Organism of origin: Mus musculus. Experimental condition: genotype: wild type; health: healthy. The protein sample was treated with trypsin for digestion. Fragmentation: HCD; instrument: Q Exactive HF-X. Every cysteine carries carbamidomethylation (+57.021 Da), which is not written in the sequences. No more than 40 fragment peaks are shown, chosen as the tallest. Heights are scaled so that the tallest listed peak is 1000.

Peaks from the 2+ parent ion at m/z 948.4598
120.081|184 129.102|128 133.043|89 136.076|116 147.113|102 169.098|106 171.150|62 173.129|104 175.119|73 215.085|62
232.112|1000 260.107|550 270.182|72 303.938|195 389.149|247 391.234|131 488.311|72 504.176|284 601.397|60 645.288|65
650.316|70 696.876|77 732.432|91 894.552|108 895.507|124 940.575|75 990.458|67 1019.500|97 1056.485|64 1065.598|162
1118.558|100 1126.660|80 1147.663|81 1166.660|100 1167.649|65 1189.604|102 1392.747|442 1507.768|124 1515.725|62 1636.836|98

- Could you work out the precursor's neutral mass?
  Result 1894.905 Da; calc: (m/z − 1.00728) × 2.

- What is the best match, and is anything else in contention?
  CVEDPETGLYMLEIVK
Match confidence: secure
Other possibilities: none close

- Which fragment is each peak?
  y1-H2O at 129.102; a1 at 133.043; imm(Y) at 136.076; y1 at 147.113; a2 at 232.112; b2 at 260.107; b3 at 389.149; y4 at 488.311; b4 at 504.176; y5 at 601.397; y12 2+ at 696.876; y6 at 732.432; y7 at 895.507; y9 at 1065.598; y10 at 1166.660; y12 at 1392.747; y13 at 1507.768; y14 at 1636.836

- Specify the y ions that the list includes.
  y1, y4, y5, y6, y7, y9, y10, y12, y13 and y14.